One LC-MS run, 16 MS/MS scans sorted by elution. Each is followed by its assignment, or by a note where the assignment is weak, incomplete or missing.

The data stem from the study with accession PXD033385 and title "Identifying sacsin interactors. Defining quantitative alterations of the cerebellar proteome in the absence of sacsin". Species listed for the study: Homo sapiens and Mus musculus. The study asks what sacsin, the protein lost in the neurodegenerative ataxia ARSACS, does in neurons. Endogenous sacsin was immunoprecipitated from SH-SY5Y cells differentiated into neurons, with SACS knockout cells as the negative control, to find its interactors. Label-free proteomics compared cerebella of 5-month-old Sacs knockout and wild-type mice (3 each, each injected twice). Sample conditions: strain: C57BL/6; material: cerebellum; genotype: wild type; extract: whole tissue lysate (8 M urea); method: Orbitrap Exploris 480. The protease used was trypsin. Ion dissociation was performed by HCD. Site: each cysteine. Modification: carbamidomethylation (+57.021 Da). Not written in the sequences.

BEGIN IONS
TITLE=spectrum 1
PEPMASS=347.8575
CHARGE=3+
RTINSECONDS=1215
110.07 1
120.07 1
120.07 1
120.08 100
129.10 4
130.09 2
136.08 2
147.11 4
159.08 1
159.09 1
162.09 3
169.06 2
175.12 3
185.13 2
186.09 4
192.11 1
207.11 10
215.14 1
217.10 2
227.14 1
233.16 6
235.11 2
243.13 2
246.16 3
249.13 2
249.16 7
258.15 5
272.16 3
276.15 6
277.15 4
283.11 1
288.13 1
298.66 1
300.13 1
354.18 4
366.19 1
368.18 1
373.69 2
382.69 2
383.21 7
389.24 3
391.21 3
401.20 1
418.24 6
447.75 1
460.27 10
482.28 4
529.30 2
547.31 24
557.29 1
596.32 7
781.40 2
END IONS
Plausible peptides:
#1 FLGQNVHAR | 0.99
Fragment annotation:
175.12  y1+
246.16  y2+
383.21  y3+
192.11  y3++
482.28  y4+
596.32  y5+
298.66  y5++
781.40  y7+
391.21  y7++
447.75  y8++
366.19  y3-NH3+
354.18  y6-NH3++
382.69  y7-NH3++
233.16  a2+
186.09  GQ internal
300.13  GQN internal
110.07  imm. H
120.08  imm. F

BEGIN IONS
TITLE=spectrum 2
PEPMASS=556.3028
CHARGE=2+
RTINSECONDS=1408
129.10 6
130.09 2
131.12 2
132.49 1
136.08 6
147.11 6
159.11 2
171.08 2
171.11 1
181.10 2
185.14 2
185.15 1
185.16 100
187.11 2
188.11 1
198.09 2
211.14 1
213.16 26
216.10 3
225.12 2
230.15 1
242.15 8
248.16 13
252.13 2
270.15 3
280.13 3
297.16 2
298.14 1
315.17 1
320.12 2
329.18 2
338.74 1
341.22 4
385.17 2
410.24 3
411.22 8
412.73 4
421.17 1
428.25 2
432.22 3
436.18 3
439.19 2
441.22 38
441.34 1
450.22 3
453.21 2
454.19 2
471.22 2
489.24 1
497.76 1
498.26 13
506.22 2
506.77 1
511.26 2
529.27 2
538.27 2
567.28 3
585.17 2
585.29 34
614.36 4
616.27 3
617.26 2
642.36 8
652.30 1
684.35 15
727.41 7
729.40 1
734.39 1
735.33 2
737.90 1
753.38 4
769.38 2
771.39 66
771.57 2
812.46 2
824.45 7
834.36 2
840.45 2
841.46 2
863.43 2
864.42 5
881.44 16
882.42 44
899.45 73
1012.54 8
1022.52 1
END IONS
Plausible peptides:
#1 VIQSVSSYTK | 0.99
Protein's organism: Mus musculus
Fragment annotation:
147.11  y1+
248.16  y2+
411.22  y3+
498.26  y4+
585.29  y5+
684.35  y6+
771.39  y7+
899.45  y8+
450.22  y8++
506.77  y9++
213.16  b2+
341.22  b3+
428.25  b4+
129.10  y1-H2O+
130.09  y1-NH3+
230.15  y2-H2O+
567.28  y5-H2O+
753.38  y7-H2O+
881.44  y8-H2O+
882.42  y8-NH3+
441.22  y8-H2O++
497.76  y9-H2O++
410.24  b4-H2O+
185.16  a2+
159.11  SV-CO internal
187.11  SV internal
198.09  QS-H2O internal
216.10  QS internal
242.15  IQ internal
297.16  QSV-H2O internal
315.17  QSV internal
329.18  IQS internal
136.08  imm. Y

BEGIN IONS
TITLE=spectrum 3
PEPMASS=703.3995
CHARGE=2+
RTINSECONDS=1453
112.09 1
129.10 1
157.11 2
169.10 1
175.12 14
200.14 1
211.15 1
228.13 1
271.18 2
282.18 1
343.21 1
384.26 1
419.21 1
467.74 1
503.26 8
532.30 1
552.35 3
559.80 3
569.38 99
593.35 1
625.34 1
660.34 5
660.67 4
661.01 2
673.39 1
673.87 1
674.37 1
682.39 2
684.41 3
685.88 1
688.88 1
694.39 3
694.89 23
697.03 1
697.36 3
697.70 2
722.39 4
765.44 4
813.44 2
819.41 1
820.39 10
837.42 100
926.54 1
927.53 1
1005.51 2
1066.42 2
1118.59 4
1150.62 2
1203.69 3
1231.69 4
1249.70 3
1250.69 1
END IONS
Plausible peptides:
#1 RVSHIEDPALIR | 0.99
Protein's organism: Mus musculus
Fragment annotation:
175.12  y1+
569.38  y5+
684.41  y6+
813.44  y7+
926.54  y8+
532.30  y9++
1150.62  y10+
1249.70  y11+
625.34  y11++
343.21  b3+
593.35  b5+
722.39  b6+
837.42  b7+
419.21  b7++
467.74  b8++
1005.51  b9+
503.26  b9++
1118.59  b10+
559.80  b10++
1231.69  b11+
157.11  y1-H2O+
271.18  y2-NH3+
384.26  y3-NH3+
552.35  y5-NH3+
819.41  b7-H2O+
820.39  b7-NH3+
1203.69  a11+
694.39  p-H2O++
694.89  p-NH3++
169.10  PA internal
282.18  PAL internal
112.09  imm. R-NH3
927.53  y8+ M+1

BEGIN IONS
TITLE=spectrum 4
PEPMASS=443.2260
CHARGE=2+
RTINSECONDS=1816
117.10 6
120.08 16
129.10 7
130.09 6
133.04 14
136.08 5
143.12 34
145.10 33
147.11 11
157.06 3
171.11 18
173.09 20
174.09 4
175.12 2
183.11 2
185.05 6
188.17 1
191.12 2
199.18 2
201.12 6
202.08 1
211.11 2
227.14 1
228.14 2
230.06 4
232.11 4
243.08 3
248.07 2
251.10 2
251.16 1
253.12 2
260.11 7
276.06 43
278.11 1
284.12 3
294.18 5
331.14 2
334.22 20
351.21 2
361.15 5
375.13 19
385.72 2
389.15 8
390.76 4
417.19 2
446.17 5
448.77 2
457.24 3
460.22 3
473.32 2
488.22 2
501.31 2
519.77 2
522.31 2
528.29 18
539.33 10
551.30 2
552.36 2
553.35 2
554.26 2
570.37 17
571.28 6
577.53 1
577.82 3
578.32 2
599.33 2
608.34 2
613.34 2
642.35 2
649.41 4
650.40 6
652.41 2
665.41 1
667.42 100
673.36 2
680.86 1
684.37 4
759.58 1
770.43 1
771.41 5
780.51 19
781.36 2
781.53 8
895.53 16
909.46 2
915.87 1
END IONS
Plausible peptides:
#1 NSLNYFK | 0.90
Fragment annotation:
147.11  y1+
294.18  y2+
457.24  y3+
571.28  y4+
684.37  y5+
771.41  y6+
202.08  b2+
129.10  y1-H2O+
130.09  y1-NH3+
554.26  y4-NH3+
185.05  b2-NH3+
174.09  a2+
120.08  imm. F
136.08  imm. Y
Probably co-isolated: VAVCDIPPRGLK (3+), giving b2+ 171.11, y4+ 473.32, y5+ 570.37, y6+ 667.42, y7+ 780.51, y8+ 895.53

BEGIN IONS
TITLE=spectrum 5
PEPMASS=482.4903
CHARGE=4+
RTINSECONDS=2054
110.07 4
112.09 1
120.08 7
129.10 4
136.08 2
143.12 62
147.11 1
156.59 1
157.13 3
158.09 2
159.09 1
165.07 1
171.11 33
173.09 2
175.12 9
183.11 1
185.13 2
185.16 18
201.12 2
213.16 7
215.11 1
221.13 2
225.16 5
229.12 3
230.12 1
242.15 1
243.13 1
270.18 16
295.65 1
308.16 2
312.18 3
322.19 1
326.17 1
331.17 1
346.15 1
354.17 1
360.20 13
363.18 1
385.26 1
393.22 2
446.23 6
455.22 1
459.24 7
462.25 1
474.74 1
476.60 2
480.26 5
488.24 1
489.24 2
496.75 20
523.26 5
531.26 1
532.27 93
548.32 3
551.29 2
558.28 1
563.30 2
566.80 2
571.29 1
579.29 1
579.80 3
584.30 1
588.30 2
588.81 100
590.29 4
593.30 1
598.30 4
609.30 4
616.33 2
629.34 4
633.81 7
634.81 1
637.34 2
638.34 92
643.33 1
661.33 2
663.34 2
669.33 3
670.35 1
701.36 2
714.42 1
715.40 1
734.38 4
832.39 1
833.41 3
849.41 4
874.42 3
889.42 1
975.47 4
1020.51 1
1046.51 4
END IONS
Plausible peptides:
#1 M(+15.99)QHLIAREAEAAMFHR | 0.90
Fragment annotation:
175.12  y1+
312.18  y2+
156.59  y2++
459.24  y3+
230.12  y3++
590.29  y4+
295.65  y4++
661.33  y5+
331.17  y5++
609.30  y10++
701.36  y12++
551.29  y14+++
598.30  b10++
633.81  b11++
669.33  b12++
158.09  y1-NH3+
110.07  imm. H
112.09  imm. R-NH3
120.08  imm. F
Probably co-isolated: GIVIATGDRTVMGR (3+), giving b2+ 171.11, b3+ 270.18, y3+ 363.18, y4+ 462.25, y5+ 563.30

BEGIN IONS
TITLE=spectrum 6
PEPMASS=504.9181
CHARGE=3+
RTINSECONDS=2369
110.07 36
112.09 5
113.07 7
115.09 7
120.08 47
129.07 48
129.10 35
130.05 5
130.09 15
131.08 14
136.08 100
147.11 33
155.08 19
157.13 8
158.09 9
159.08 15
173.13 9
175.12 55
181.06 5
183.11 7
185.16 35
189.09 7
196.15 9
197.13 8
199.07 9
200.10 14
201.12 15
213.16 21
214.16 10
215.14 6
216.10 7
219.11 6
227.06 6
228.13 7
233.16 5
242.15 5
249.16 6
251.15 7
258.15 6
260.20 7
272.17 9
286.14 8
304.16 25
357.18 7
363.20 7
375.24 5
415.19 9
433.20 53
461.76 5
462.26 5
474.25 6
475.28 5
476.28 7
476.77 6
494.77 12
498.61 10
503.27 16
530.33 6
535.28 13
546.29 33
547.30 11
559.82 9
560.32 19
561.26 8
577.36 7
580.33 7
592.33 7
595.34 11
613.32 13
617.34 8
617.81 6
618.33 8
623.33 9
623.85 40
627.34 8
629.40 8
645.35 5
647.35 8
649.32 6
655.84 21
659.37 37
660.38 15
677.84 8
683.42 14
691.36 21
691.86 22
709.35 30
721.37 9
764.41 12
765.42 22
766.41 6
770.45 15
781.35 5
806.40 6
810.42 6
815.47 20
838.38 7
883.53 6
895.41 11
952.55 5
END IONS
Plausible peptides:
#1 ASEGSEHWVLIER | 0.99
Protein's organism: Mus musculus
Fragment annotation:
175.12  y1+
304.16  y2+
530.33  y4+
629.40  y5+
815.47  y6+
476.77  y7++
613.32  y10++
677.84  y11++
159.08  b2+
158.09  y1-NH3+
131.08  a2+
110.07  imm. H
112.09  imm. R-NH3

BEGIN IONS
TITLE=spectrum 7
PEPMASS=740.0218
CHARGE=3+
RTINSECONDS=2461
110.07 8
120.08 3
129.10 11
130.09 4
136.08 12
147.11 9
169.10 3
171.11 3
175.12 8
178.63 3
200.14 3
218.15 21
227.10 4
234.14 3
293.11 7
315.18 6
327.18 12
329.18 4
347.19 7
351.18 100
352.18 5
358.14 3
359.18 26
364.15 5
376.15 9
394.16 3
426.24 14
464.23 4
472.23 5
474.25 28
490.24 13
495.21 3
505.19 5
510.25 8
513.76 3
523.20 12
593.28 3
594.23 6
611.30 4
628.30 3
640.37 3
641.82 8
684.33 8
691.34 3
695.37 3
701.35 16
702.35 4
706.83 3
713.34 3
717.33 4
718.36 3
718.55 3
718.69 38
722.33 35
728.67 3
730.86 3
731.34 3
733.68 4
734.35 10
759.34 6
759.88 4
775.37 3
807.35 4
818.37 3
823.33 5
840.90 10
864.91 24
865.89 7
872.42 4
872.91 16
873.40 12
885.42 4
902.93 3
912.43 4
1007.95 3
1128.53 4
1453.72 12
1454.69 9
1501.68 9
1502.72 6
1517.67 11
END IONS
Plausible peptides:
#1 RRAMADPEVQQIMSDPAM(+15.99)R | 0.55
#2 RRAMADPEVQQIM(+15.99)SDPAMR | 0.35
Same sequence; the site is what is uncertain.
Fragment annotation (best match):
175.12  y1+
490.24  y4+
823.33  y7+
701.35  b6+
351.18  b6++
464.23  b8++
513.76  b9++
641.82  b11++
864.91  b15++
426.24  y4-CH4SO+
472.23  y4-H2O+
628.30  y6-CH4SO+
759.34  y7-CH4SO+
684.33  b6-NH3+
718.69  p-CH4SO+++
734.35  p-NH3+++
695.37  PEVQQI internal

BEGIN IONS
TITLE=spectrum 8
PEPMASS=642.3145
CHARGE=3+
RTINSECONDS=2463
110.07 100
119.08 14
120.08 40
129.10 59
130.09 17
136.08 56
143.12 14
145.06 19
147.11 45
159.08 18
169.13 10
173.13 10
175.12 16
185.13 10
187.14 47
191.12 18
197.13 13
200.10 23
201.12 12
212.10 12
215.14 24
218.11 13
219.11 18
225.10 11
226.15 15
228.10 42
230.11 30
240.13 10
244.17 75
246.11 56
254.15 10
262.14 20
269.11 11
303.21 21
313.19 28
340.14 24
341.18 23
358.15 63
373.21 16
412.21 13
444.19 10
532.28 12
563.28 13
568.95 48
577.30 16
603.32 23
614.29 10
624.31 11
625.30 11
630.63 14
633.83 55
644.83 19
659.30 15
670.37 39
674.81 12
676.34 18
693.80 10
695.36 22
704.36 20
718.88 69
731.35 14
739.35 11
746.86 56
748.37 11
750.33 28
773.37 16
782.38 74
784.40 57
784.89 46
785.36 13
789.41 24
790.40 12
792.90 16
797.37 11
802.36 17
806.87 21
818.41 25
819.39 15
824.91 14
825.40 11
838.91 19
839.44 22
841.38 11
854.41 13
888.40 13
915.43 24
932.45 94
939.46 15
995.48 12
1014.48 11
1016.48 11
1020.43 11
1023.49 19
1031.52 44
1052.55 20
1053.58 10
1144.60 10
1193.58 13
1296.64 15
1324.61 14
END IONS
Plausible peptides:
#1 GYHMGLPNPRPGMCLPK | 0.90
Protein's organism: Mus musculus
Fragment annotation:
147.11  y1+
244.17  y2+
633.83  y11++
718.88  y13++
784.40  y14++
568.95  y15+++
358.15  b3+
659.30  b6+
129.10  y1-H2O+
130.09  y1-NH3+
226.15  y2-H2O+
340.14  b3-H2O+
110.07  imm. H
136.08  imm. Y

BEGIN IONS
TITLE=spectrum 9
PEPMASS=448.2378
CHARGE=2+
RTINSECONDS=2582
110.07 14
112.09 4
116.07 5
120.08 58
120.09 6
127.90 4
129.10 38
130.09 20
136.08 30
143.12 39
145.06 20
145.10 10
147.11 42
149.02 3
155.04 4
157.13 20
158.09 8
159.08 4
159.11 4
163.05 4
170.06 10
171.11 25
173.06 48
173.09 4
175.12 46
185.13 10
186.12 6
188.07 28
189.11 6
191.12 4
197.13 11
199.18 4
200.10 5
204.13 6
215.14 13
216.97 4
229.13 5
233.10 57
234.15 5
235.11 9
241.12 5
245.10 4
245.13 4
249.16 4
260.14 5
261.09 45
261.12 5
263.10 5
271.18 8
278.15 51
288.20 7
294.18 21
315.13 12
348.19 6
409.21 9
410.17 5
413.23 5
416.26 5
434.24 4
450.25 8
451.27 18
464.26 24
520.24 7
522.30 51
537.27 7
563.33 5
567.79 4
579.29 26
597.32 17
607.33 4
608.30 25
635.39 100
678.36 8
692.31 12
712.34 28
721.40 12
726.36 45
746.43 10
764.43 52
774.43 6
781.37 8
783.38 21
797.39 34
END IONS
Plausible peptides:
#1 MELAYLR | 0.99
Fragment annotation:
175.12  y1+
288.20  y2+
451.27  y3+
522.30  y4+
635.39  y5+
764.43  y6+
261.09  b2+
158.09  y1-NH3+
271.18  y2-NH3+
434.24  y3-NH3+
233.10  a2+
348.19  LAY internal
112.09  imm. R-NH3
136.08  imm. Y
Probably co-isolated: VAFDFAAR (2+), giving b2+ 171.11, y4+ 464.26, y5+ 579.29, y6+ 726.36, y7+ 797.39

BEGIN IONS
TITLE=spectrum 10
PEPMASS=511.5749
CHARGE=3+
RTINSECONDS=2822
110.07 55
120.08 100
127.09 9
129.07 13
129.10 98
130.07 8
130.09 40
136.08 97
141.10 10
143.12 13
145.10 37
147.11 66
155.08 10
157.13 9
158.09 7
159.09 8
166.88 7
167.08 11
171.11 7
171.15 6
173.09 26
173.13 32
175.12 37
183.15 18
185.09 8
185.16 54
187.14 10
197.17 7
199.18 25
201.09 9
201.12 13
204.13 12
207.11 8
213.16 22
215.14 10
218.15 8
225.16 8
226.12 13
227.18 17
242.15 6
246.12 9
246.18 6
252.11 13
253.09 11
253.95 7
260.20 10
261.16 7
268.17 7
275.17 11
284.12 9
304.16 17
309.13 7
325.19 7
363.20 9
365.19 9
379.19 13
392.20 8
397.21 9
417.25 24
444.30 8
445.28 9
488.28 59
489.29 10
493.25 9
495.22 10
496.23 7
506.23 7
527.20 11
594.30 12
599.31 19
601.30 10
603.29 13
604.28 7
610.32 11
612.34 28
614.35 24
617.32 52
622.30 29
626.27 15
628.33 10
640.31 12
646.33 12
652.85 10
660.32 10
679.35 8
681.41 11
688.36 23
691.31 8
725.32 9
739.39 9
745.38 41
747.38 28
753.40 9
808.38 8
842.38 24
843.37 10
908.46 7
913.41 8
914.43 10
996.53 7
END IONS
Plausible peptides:
#1 DHIEMVESM(+15.99)VAAGK | 0.90
Protein's organism: Mus musculus
Fragment annotation:
147.11  y1+
204.13  y2+
275.17  y3+
445.28  y5+
679.35  y7+
808.38  y8+
253.09  b2+
495.22  b4+
626.27  b5+
725.32  b6+
129.10  y1-H2O+
130.09  y1-NH3+
110.07  imm. H

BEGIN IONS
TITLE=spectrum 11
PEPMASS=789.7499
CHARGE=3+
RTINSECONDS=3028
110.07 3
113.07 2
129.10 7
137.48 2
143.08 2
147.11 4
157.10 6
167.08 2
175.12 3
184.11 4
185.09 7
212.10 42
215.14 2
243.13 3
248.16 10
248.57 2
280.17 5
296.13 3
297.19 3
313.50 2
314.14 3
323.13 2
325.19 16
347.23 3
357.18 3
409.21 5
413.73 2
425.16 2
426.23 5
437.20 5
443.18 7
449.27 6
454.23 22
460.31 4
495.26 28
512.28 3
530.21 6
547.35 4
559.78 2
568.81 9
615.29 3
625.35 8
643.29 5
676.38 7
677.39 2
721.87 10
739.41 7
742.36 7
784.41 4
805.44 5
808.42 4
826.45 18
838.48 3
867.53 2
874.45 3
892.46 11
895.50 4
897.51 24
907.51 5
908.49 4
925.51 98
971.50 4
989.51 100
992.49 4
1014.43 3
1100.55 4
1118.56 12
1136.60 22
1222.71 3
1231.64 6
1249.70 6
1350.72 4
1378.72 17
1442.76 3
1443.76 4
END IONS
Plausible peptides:
#1 SPVLRADSVPNLEPSEESLVTK | 0.99
Protein's organism: Mus musculus
Fragment annotation:
147.11  y1+
248.16  y2+
347.23  y3+
460.31  y4+
547.35  y5+
676.38  y6+
805.44  y7+
892.46  y8+
989.51  y9+
495.26  y9++
1118.56  y10+
559.78  y10++
1231.64  y11+
1442.76  y13+
721.87  y13++
185.09  b2+
739.41  b7+
826.45  b8+
413.73  b8++
925.51  b9+
1136.60  b11+
568.81  b11++
1249.70  b12+
625.35  b12++
1378.72  b13+
129.10  y1-H2O+
874.45  y8-H2O+
971.50  y9-H2O+
1100.55  y10-H2O+
167.08  b2-H2O+
808.42  b8-H2O+
907.51  b9-H2O+
908.49  b9-NH3+
157.10  a2+
897.51  a9+
184.11  PN-CO internal
212.10  PN internal
215.14  LE-CO internal
243.13  LE internal
296.13  EPS-H2O internal
314.14  EPS internal
325.19  PNL internal
357.18  NLE internal
443.18  EPSE internal
454.23  PNLE internal
530.21  PSEES internal
643.29  PSEESL internal
1443.76  y13+ M+1

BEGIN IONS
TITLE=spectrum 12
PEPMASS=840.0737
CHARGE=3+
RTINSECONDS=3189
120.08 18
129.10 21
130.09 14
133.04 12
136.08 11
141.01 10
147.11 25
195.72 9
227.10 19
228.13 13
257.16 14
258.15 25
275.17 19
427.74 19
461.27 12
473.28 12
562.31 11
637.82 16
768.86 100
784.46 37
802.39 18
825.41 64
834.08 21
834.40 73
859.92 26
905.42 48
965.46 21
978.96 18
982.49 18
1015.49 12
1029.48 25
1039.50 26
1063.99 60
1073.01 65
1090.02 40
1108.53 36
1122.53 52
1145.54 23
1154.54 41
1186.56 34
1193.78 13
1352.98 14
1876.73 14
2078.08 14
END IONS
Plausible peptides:
#1 RGGQALRDAGYEFDICFTSVQK | 0.85
Fragment annotation:
147.11  y1+
275.17  y2+
461.27  y4+
982.49  y8+
427.74  b8++
637.82  b12++
768.86  b14++
825.41  b15++
905.42  b16++
978.96  b17++
1029.48  b18++
1073.01  b19++
1122.53  b20++
1186.56  b21++
129.10  y1-H2O+
130.09  y1-NH3+
257.16  y2-H2O+
258.15  y2-NH3+
1063.99  b19-H2O++
834.08  p-H2O+++
834.40  p-NH3+++
228.13  VQ internal
120.08  imm. F
133.04  imm. C(cam)
136.08  imm. Y

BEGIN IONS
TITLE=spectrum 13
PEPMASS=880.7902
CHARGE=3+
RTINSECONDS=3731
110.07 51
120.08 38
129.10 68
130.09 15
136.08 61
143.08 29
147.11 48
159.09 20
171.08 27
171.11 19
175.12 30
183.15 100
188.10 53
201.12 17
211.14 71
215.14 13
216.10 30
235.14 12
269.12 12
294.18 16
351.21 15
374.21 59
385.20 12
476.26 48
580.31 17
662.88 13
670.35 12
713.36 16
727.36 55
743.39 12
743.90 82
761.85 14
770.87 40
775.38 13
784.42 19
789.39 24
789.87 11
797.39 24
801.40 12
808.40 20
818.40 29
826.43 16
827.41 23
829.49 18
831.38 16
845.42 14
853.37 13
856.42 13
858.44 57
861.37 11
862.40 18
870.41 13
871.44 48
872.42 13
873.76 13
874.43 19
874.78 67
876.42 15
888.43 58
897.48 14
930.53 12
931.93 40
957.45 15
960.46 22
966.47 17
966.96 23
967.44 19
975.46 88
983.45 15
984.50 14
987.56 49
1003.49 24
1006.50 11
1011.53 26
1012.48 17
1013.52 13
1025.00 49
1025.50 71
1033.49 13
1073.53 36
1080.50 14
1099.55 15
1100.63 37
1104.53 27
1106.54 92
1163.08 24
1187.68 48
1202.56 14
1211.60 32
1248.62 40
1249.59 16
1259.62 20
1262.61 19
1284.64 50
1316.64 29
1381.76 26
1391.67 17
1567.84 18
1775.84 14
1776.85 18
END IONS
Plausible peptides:
#1 ARSGDNPVYIWGHSLGTGVATNLVR | 0.99
Fragment annotation:
175.12  y1+
829.49  y8+
930.53  y9+
987.56  y10+
1100.63  y11+
1187.68  y12+
662.88  y13++
1381.76  y14+
1567.84  y15+
784.42  y15++
797.39  b8+
960.46  b9+
1073.53  b10+
1259.62  b11+
1316.64  b12+
727.36  b13++
770.87  b14++
827.41  b15++
984.50  b19++
761.85  b14-H2O++
818.40  b15-H2O++
874.78  p-H2O+++
216.10  GTG internal
110.07  imm. H
136.08  imm. Y
159.09  imm. W

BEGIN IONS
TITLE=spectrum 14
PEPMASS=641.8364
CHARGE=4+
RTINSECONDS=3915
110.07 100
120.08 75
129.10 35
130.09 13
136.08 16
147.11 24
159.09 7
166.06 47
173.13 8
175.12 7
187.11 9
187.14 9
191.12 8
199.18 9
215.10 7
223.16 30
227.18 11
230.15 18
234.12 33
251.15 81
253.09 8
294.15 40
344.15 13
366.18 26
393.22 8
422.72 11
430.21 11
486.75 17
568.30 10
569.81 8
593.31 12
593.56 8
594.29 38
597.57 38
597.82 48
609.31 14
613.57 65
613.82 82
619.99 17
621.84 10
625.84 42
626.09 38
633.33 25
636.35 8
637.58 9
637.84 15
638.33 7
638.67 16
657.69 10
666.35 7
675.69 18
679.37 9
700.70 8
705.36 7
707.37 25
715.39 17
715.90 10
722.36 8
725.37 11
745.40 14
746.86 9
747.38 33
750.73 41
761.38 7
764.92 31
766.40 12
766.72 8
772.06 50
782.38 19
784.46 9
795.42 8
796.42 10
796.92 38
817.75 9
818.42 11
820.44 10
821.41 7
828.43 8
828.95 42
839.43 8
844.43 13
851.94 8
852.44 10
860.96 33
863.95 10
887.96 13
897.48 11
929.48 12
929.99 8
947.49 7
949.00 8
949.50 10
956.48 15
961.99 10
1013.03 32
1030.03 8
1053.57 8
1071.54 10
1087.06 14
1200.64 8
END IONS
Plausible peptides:
#1 LHDVELHQVAERVEALGQFVM(+15.99)K | 0.99
Fragment annotation:
147.11  y1+
294.15  y2+
393.22  y3+
725.37  y6+
747.38  y13++
796.92  y14++
860.96  y15++
929.48  y16++
619.99  y16+++
657.69  y17+++
700.70  y18+++
772.06  y20+++
817.75  y21+++
613.57  y21++++
251.15  b2+
366.18  b3+
594.29  b5+
707.37  b6+
844.43  b7+
422.72  b7++
486.75  b8++
1071.54  b9+
828.43  b14++
863.95  b15++
949.00  b17++
1013.03  b18++
675.69  b18+++
129.10  y1-H2O+
130.09  y1-NH3+
230.15  y2-CH4SO+
821.41  y7-NH3+
764.92  y14-CH4SO++
828.95  y15-CH4SO++
851.94  y15-H2O++
852.44  y15-NH3++
897.48  y16-CH4SO++
705.36  b12-H2O++
223.16  a2+
625.84  p-CH4SO++++
637.58  p-NH3++++
187.11  DV-CO internal
215.10  DV internal
253.09  HD internal
344.15  DVE internal
110.07  imm. H
120.08  imm. F
613.82  y21++++ M+1
626.09  p-CH4SO++++ M+1
637.84  p-NH3++++ M+1
949.50  b17++ M+1

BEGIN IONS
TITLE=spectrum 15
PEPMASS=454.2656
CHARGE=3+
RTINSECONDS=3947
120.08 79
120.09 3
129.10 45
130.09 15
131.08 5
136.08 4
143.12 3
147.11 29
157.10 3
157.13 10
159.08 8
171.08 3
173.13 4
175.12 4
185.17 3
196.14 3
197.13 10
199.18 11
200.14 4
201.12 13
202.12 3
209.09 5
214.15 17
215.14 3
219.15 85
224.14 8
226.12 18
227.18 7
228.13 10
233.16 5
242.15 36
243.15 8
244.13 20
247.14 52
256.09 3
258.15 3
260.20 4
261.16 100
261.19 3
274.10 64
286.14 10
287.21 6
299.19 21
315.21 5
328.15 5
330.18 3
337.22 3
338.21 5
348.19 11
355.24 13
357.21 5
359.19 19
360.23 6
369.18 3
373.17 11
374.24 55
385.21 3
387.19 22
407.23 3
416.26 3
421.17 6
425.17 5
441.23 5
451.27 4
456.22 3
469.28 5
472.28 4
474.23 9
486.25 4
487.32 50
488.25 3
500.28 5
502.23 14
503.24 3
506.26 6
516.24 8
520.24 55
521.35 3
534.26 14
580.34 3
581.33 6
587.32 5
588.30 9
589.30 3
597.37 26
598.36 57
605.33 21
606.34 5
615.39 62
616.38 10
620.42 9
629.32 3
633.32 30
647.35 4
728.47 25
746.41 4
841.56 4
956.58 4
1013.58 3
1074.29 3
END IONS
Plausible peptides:
#1 FVTGDIIQIINK | 0.99
Protein's organism: Mus musculus
Fragment annotation:
147.11  y1+
261.16  y2+
131.08  y2++
374.24  y3+
487.32  y4+
728.47  y6+
841.56  y7+
956.58  y8+
247.14  b2+
348.19  b3+
520.24  b5+
633.32  b6+
746.41  b7+
129.10  y1-H2O+
130.09  y1-NH3+
243.15  y2-H2O+
244.13  y2-NH3+
357.21  y3-NH3+
598.36  y5-NH3+
330.18  b3-H2O+
502.23  b5-H2O+
219.15  a2+
605.33  a6+
159.08  TG internal
173.13  VT-CO internal
199.18  II-CO internal
200.14  IN-CO internal
201.12  VT internal
214.15  IQ-CO internal
227.18  II internal
228.13  IN internal
242.15  IQ internal
256.09  TGD-H2O internal
258.15  VTG internal
274.10  TGD internal
286.14  GDI internal
355.24  IIQ internal
373.17  VTGD internal
387.19  TGDI internal
469.28  QIIN internal
120.08  imm. F

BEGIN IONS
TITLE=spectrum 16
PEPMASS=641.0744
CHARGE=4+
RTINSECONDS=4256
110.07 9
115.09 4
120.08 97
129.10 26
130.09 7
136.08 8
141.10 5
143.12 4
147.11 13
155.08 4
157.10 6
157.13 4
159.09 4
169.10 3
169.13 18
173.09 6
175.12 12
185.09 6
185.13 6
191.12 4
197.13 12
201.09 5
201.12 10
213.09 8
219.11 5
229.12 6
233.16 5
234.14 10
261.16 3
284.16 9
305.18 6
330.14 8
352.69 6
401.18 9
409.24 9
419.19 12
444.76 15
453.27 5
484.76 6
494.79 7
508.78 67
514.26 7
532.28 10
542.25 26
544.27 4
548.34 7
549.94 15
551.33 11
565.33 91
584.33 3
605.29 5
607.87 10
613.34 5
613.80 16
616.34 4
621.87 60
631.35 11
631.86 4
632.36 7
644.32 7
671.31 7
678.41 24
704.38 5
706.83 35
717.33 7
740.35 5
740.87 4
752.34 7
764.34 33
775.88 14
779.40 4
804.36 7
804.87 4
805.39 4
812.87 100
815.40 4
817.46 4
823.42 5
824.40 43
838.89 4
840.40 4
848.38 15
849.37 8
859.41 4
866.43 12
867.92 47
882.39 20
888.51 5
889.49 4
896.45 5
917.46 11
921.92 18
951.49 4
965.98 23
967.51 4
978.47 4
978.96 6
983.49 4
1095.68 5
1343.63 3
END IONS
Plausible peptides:
#1 EAFAIVPVSPAEVRDLDFANDASK | 0.99
Fragment annotation:
147.11  y1+
234.14  y2+
305.18  y3+
605.29  y6+
740.35  y13++
775.88  y14++
824.40  y15++
549.94  y15+++
867.92  y16++
917.46  y17++
965.98  y18++
644.32  y18+++
201.09  b2+
419.19  b4+
532.28  b5+
631.35  b6+
129.10  y1-H2O+
130.09  y1-NH3+
849.37  y8-H2O+
815.40  y15-H2O++
859.41  y16-NH3++
330.14  b3-H2O+
401.18  b4-H2O+
514.26  b5-H2O+
173.09  a2+
284.16  PVS internal
120.08  imm. F